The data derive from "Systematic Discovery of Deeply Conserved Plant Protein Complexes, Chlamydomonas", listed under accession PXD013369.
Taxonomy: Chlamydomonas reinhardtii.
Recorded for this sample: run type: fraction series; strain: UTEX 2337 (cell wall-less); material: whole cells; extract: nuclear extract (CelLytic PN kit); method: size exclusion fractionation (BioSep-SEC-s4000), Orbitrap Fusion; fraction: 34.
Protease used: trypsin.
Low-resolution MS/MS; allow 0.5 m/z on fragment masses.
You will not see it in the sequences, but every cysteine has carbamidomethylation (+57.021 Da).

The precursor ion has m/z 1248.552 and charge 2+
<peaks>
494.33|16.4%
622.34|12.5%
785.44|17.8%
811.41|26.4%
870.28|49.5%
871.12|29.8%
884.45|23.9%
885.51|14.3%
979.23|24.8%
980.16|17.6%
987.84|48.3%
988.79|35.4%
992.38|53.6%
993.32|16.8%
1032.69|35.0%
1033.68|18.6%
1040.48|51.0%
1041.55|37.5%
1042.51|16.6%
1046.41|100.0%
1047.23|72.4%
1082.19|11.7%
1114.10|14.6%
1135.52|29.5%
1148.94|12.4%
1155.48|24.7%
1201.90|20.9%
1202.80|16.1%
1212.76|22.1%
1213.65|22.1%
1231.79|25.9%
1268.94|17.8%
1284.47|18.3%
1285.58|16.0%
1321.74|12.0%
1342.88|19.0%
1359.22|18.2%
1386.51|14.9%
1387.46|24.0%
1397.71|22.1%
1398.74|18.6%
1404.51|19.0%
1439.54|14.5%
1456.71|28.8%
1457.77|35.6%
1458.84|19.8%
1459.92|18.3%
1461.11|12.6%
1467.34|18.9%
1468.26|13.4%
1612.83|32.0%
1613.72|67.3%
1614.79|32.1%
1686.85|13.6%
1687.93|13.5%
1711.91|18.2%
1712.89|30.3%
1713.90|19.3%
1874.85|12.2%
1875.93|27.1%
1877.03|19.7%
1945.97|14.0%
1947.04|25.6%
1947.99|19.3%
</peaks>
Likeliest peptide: HDANIAYVSQLEDGGDAMDATFR (confidence 0.90)
Modified residues: none
Chemical formula: C105H158N30O39S
Calculated monoisotopic mass: 2495.1023 Da
Explained intensity: 26%
Bond coverage: 10 of 22
Precursor neutral mass: 2495.089 Da
Residues whose order the peaks leave open: H1-I5, S9-Q10, G14-D16, A17-D19, A20-R23
Peak annotations:
<peaks>
494.33|16.4% [y4]
622.34|12.5% [b6]
785.44|17.8% [b7]
811.41|26.4% [y7]
870.28|49.5% [?]
871.12|29.8% [?]
884.45|23.9% [b8]
885.51|14.3% [b8 iso1]
979.23|24.8% [?]
980.16|17.6% [?]
987.84|48.3% [?]
988.79|35.4% [?]
992.38|53.6% [?]
993.32|16.8% [?]
1032.69|35.0% [?]
1033.68|18.6% [?]
1040.48|51.0% [y10]
1041.55|37.5% [y10 iso1]
1042.51|16.6% [?]
1046.41|100.0% [?]
1047.23|72.4% [?]
1082.19|11.7% [?]
1114.10|14.6% [?]
1135.52|29.5% [?]
1148.94|12.4% [?]
1155.48|24.7% [y11]
1201.90|20.9% [?]
1202.80|16.1% [?]
1212.76|22.1% [b11]
1213.65|22.1% [?]
1231.79|25.9% [?]
1268.94|17.8% [?]
1284.47|18.3% [y12]
1285.58|16.0% [y12 iso1]
1321.74|12.0% [?]
1342.88|19.0% [?]
1359.22|18.2% [?]
1386.51|14.9% [?]
1387.46|24.0% [?]
1397.71|22.1% [y13]
1398.74|18.6% [y13 iso1]
1404.51|19.0% [?]
1439.54|14.5% [?]
1456.71|28.8% [b13]
1457.77|35.6% [?]
1458.84|19.8% [?]
1459.92|18.3% [?]
1461.11|12.6% [?]
1467.34|18.9% [?]
1468.26|13.4% [?]
1612.83|32.0% [y15]
1613.72|67.3% [?]
1614.79|32.1% [?]
1686.85|13.6% [?]
1687.93|13.5% [?]
1711.91|18.2% [y16]
1712.89|30.3% [?]
1713.90|19.3% [?]
1874.85|12.2% [y17]
1875.93|27.1% [?]
1877.03|19.7% [?]
1945.97|14.0% [y18]
1947.04|25.6% [?]
1947.99|19.3% [?]
</peaks>